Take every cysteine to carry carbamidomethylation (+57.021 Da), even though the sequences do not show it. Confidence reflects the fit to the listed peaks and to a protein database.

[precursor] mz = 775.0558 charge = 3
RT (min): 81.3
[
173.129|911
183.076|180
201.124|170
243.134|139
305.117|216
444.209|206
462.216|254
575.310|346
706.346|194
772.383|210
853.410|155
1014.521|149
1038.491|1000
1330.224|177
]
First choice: SLQSDQLLEATVGQFMIEADK [0.90]
Modifications: none; Calculated mass: 2322.1413 Da; Error: +1.8 ppm; Backbone bonds with an ion: 8 of 20; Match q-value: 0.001; Protein match: Cyclic di-AMP receptor B (darB, O31698); Protein's organism: Bacillus subtilis; Measured neutral mass: 2322.146 Da; Order not shown by the fragments: S1-L2, Q3-L7, L8-E9, A10-V12, G13-Q14, E18-K21
Peak annotations:
a2: 173.129
b2: 201.124
int. LE: 243.134
y4-18: 444.209
y4: 462.216
y5: 575.310
y6: 706.346
b7: 772.383
y7: 853.410
b9: 1014.521
y9: 1038.491

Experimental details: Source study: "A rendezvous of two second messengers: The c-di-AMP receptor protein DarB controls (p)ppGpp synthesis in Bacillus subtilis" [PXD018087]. organism=Bacillus subtilis subsp. subtilis str. 168. Pull-down eluates separated by SDS-PAGE; gel bands in-gel trypsin digested, C18 StageTip cleanup; nano-RSLC on Acclaim PepMap C18 50 cm column; Q Exactive HF or LTQ Orbitrap Velos, data-dependent top10 HCD. Protease used: trypsin. Fragmented using HCD.